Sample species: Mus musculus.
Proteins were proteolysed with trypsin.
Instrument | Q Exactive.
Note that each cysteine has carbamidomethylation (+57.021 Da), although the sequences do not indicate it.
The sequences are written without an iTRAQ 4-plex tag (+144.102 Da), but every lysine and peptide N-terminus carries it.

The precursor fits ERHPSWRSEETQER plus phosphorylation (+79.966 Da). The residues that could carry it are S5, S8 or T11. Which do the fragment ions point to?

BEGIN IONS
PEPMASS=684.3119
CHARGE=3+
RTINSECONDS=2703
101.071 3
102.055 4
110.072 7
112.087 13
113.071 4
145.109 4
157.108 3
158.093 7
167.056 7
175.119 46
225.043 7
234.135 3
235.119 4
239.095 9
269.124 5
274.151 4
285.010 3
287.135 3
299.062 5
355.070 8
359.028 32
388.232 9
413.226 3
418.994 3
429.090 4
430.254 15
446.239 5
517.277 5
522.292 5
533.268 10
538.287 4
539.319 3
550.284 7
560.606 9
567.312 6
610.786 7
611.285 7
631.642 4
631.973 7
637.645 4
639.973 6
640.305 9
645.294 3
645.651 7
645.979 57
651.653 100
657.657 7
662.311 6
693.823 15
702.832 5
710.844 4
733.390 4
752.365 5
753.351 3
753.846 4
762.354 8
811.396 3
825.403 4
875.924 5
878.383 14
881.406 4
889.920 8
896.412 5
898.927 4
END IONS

S5, not S8, is consistent with y_9 2+ at 610.786 and y_7 at 878.383. With the modification on S5 there is a fit to y_4 at 533.268, y_9 2+ at 610.786 and y_7 at 878.383; with it on T11 there is not. Assigned site S5: ERHPS[+79.9663]WRSEETQER.

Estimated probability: 99%
Ions assigned:
101.071: imm Q
102.055: imm E
110.072: imm H
112.087: imm R-NH3
145.109: whole tag
157.108: y_1-H2O
158.093: y_1-NH3
175.119: y_1
235.119: HP internal
274.151: b_1
287.135: y_2-NH3
413.226: b_2-NH3
430.254: b_2
533.268: y_4
538.287: b_7-H3PO4 2+
539.319: a_3
550.284: b_3-NH3
567.312: b_3
610.786: y_9 2+
611.285: y_9 2+ isotope
651.653: precursor-H3PO4 3+
662.311: y_5
693.823: y_11-H3PO4 2+
710.844: b_10-H3PO4 2+
733.390: b_5-H3PO4
762.354: y_12-H3PO4 2+
825.403: b_12-H3PO4 2+
878.383: y_7
889.920: b_13-H3PO4 2+